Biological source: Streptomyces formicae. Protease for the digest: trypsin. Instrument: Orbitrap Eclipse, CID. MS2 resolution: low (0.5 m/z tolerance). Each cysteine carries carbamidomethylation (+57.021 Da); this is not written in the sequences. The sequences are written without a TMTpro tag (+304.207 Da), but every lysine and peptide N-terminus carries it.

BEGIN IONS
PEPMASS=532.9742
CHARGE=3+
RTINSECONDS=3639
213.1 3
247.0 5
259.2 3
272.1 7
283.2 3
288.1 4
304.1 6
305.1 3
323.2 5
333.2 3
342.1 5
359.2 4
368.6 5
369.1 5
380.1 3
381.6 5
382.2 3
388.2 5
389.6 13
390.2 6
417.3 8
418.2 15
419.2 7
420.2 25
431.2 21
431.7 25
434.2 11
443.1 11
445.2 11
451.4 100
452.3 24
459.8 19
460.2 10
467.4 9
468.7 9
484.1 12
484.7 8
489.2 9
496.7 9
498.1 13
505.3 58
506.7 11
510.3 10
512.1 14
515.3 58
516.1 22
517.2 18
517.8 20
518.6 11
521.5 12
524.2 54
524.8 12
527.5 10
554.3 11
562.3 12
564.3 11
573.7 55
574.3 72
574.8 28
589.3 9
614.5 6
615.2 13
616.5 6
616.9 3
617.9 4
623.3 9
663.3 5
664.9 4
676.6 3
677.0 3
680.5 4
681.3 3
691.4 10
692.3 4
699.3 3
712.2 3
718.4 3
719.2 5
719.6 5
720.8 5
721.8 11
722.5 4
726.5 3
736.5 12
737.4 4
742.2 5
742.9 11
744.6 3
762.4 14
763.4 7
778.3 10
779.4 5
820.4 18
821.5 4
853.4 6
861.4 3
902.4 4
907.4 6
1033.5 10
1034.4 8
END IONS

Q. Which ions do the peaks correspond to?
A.
451.4  y1 +K
564.3  y2 +I
736.5  y4 +GD
418.2  y5²⁺ +V
663.3  b3 +NED
762.4  b4 +V
861.4  b5 +V
431.7  b5²⁺
459.8  b6²⁺ +G
1033.5  b7 +D
574.3  b8²⁺ +I
434.2  y1-NH3
452.3  y1+i
737.4  y4+i
763.4  b4+i
1034.4  b7+i

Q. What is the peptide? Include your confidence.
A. NEDVVGDIK
P(correct): 0.99

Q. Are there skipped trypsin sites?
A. None.